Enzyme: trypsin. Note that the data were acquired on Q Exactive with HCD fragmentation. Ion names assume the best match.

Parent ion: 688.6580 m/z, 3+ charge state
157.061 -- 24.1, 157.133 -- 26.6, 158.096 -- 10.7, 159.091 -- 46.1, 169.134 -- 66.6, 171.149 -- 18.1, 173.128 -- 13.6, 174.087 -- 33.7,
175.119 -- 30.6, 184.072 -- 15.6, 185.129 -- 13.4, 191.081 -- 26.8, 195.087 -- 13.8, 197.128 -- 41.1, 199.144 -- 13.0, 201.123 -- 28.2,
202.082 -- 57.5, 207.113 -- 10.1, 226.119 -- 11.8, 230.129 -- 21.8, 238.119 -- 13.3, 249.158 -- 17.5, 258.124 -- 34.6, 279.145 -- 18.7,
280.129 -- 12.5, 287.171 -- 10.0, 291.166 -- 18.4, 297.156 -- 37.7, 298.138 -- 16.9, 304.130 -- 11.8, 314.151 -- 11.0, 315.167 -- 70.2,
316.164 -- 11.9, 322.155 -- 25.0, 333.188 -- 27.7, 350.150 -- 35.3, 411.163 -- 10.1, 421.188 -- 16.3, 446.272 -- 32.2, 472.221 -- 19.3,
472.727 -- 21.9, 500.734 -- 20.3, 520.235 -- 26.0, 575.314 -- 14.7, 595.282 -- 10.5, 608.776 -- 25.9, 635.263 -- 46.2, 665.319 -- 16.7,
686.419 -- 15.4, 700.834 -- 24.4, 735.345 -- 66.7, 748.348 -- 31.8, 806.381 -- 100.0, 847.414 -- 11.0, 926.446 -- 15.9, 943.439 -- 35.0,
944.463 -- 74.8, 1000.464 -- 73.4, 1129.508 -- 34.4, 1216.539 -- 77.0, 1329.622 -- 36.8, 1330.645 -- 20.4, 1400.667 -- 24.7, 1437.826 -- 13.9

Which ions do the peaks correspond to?
- 806.38: y7
- 1216.54: y11
- 1000.46: y9
- 315.17: b3
- 735.35: b6
- 202.08: b2
- 159.09: immonium W
- 297.16: b3-H2O
- 1329.62: b12
- 350.15: YW internal
- 943.44: y8
- 258.12: WA internal
- 1129.51: y10
- 174.09: a2
- 446.27: y4
- 175.12: y1
- 201.12: SL internal
- 333.19: y3
- 157.13: AL-CO internal
- 608.78: y11^2
- 322.16: YW-CO internal
- 1400.67: y13
- 700.83: y13^2
- 472.73: y8^2 M+1
- 230.13: WA-CO internal
- 500.73: y9^2
- 472.22: y8^2
- 298.14: b3-NH3
- 665.32: b12^2
- 421.19: YWA internal
- 184.07: b2-H2O
- 575.31: y5
- 195.09: GH internal
- 173.13: SL-CO internal
- 185.13: AL internal
- 316.16: y3-NH3
- 411.16: SEGH internal
- 287.17: a3

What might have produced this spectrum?
1) NSLYWALSEGHAC[Carbamidomethyl]EISAR, probability 0.99

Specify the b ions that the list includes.
b2, b3, b6 and b12.

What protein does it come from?
ATP synthase subunit gamma (MMYC01_200549, A0A175WGP4), residues 235 to 252.

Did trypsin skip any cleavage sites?
Missed cleavages: none.